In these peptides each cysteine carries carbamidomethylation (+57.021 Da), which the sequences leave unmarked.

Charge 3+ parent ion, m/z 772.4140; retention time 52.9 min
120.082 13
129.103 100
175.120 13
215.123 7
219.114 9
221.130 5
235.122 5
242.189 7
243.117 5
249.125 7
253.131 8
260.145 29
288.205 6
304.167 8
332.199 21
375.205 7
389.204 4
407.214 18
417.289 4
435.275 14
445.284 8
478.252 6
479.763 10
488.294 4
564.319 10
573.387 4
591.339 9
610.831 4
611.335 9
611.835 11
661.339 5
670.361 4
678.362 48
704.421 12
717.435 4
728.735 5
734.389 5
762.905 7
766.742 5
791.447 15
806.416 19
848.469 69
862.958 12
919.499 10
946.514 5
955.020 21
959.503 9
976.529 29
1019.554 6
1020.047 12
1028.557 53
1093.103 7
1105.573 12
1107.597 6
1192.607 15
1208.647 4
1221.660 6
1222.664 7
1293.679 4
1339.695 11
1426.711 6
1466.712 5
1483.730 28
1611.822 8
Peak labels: 175.120 is y1 | 288.205 is y2 | 435.275 is y3 | 564.319 is y4 | 678.362 is y5 | 791.447 is y6 | 848.469 is y7 | 976.529 is y8 | 1105.573 is y9 | 1192.607 is y10 | 1426.711 is y12 | 1483.730 is y13 | 1611.822 is y14 | 806.416 is y14++ | 862.958 is y15++ | 919.499 is y16++ | 955.020 is y17++ | 1028.557 is y18++ | 728.735 is y19+++ | 260.145 is b2 | 407.214 is b3 | 478.252 is b4 | 591.339 is b5 | 704.421 is b6 | 670.361 is b12++ | 734.389 is b13++ | 762.905 is b14++ | 661.339 is y5-NH3 | 959.503 is y8-NH3 | 479.763 is y8-H2O++ | 1466.712 is y13-NH3 | 946.514 is y17-NH3++ | 1019.554 is y18-H2O++ | 1020.047 is y18-NH3++ | 243.117 is b2-NH3 | 389.204 is b3-H2O | 766.742 is parent-NH3+++ | 219.114 is int. FA | 242.189 is int. LK | 332.199 is int. FAL | 445.284 is int. FALL | 120.082 is imm(F)
Putative peptide: MKFALLKGSFSEQGINEFLR - almost certain
PTMs: none | Chemical formula: C106H167N27O29S | Monoisotopic mass: 2314.2144 Da | Precursor error: +2.5 ppm | Matched intensity: 72% | Bond coverage: 18 of 19 | Taxon: Homo sapiens | Observed mass: 2314.220 Da | Order taken from the database: S9-F10

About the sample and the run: Sampled organism(s): Homo sapiens. Protein digestion was performed with trypsin. Precursor fragmentation: HCD.